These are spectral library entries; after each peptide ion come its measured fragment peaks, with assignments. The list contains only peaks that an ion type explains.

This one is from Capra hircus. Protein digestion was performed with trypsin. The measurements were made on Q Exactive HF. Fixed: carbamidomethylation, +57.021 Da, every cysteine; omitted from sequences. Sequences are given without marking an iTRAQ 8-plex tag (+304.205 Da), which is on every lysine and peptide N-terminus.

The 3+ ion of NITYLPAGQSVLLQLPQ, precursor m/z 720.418
101.071 10 immonium Q
130.050 8 y1-NH3
136.076 24 immonium Y
141.103 6 int PA-CO
147.077 35 y1
169.097 10 int PA
186.087 2 int GQ
187.108 2 int SV
199.181 4 int LL-CO
211.144 3 int LP
213.160 2 int VL
214.155 2 int LQ-CO
226.119 9 y2-H2O
227.102 8 y2-NH3
227.175 3 int LL
242.150 6 int LQ
244.129 100 y2
255.110 5 int GQS-H2O
273.119 2 int GQS
282.182 2 int LPA
300.193 4 int SVL
354.178 16 int PAGQ
355.234 5 int LLQ
357.214 5 y3
419.252 25 b1
441.209 4 int PAGQS
504.348 6 a2
532.337 15 b2
540.277 2 int PAGQSV
615.373 20 b3-H2O
633.384 18 b3
768.452 7 a4
778.437 10 b4-H2O
796.448 33 b4
881.535 4 a5
909.531 45 b5
1077.620 6 b7
1134.642 4 b8
1331.724 2 b10-H2O
1332.721 2 b10-NH3
Certainty: firm, 99%

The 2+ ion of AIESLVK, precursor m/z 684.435
102.055 4 immonium E
312.155 7 int IES-H2O
330.167 4 int IES
348.251 8 a1
376.245 100 b1
451.314 49 y1
461.336 8 a2
489.331 30 b2
550.386 14 y2
590.376 7 a3
618.372 30 b3
677.409 4 a4
687.393 19 b4-H2O
705.403 29 b4
750.503 11 y4
790.493 10 a5
800.475 14 b5-H2O
818.489 21 b5
861.531 6 y5-H2O
879.541 9 y5
917.566 15 b6
992.628 9 y6
Certainty: firm, 98%

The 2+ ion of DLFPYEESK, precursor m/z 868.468
136.076 3 immonium Y
259.092 1 int EE
261.124 7 int PY
420.235 100 b1
451.313 7 y1
505.325 12 a2
533.320 34 b2
538.344 8 y2
649.381 2 y3-H2O
652.393 16 a3
662.382 2 b3-H2O
667.389 3 y3
680.387 22 b3
777.435 1 b4
796.436 3 y4
959.492 1 y5
1056.552 8 y6
Certainty: firm, 99%

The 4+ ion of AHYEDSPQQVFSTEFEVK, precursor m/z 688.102
101.071 43 immonium Q
102.055 23 immonium E
110.071 23 immonium H
136.076 23 immonium Y
226.119 32 int PQ
231.097 7 int TE
277.119 14 int EF
338.690 9 b3++
354.178 19 int PQQ
376.247 25 b1
403.212 17 b4++
451.315 78 y1
460.720 39 b5++
485.311 9 a2
495.234 46 b6-H2O++
504.237 100 b6++
513.306 24 b2
543.754 10 b7-H2O++
550.384 37 y2
552.763 31 b7++
616.795 72 b8++
661.417 9 y3-H2O
671.825 8 b9-H2O++
672.306 10 b9-NH3++
676.372 11 b3
679.428 18 y3
680.825 46 b9++
721.851 8 b10-NH3++
826.490 22 y4
920.441 26 b5
955.539 9 y5
989.453 20 b6-H2O
1007.467 31 b6
1232.581 21 b8
Certainty: firm, 99%

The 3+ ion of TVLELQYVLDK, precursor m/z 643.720
101.071 18 immonium Q
102.055 14 immonium E
136.076 84 immonium Y
225.123 3 int LE-H2O
235.144 10 int YV-CO
242.149 11 int LQ
243.133 7 int LE
263.138 3 int YV
264.134 3 int QY-CO
292.128 3 int QY
305.209 8 cleaved tag
406.256 18 b1
451.314 39 y1
477.328 6 a2
487.314 10 b2-H2O
505.324 49 b2
566.339 29 y2
590.413 5 a3
600.398 3 b3-H2O
618.408 42 b3
679.425 30 y3
719.459 7 a4
729.441 3 b4-H2O
747.451 100 b4
778.492 10 y4
832.532 3 a5
860.533 25 b5
941.554 5 y5
988.593 31 b6
1151.658 4 b7
Certainty: firm, 99%

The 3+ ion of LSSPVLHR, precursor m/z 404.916
110.071 100 immonium H
158.094 13 y1-NH3
175.119 98 y1
295.152 21 y2-NH3
312.178 19 y2
408.237 14 y3-NH3
418.292 40 b1
425.262 50 y3
487.314 28 b2-H2O
505.325 22 b2
524.332 35 y4
574.352 16 b3-H2O
621.384 39 y5
Certainty: firm, 99%